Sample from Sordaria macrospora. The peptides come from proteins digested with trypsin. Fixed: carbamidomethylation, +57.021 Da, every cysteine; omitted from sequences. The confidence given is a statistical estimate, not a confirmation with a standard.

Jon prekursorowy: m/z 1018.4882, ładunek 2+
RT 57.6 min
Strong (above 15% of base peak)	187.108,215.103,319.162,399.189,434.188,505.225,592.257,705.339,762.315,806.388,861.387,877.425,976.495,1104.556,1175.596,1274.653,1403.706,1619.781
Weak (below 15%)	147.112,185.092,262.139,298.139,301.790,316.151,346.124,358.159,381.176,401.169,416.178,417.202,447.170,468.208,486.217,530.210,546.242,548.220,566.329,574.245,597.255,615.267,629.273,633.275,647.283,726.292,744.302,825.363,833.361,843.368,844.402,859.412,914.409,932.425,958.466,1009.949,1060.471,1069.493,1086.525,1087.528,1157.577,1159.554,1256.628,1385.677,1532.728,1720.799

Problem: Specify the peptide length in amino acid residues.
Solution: Number of residues: 20.

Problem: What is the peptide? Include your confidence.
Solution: DVTTSEEVAQVATISAN[+0.9840]GDK (secure, 99%)

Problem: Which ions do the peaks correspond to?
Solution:
y1: 147.112
a2: 187.108
b2: 215.103
y2: 262.139
b3-H2O: 298.139
b3: 316.151
y3: 319.162
int. SEE: 346.124
int. EEV: 358.159
b4-H2O: 399.189
y4-H2O: 416.178
b4: 417.202
y4: 434.188
int. TSEE: 447.170
b5-H2O: 486.217
y5: 505.225
y6-H2O: 574.245
y6: 592.257
b6-H2O: 615.267
b6: 633.275
y7: 705.339
b7-H2O: 744.302
b7: 762.315
y8: 806.388
b8-H2O: 843.368
y9-H2O: 859.412
b8: 861.387
y9: 877.425
b9-H2O: 914.409
b9: 932.425
y10: 976.495
b10: 1060.471
y11-H2O: 1086.525
y11-NH3: 1087.528
y11: 1104.556
y12-H2O: 1157.577
b11: 1159.554
y12: 1175.596
y13-H2O: 1256.628
y13: 1274.653
y14-H2O: 1385.677
y14: 1403.706
y15: 1532.728
y16: 1619.781
y17: 1720.799

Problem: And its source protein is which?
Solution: Heat shock protein 60 (SMACR_02337, A0A8S8ZTK5), residues 160 to 179.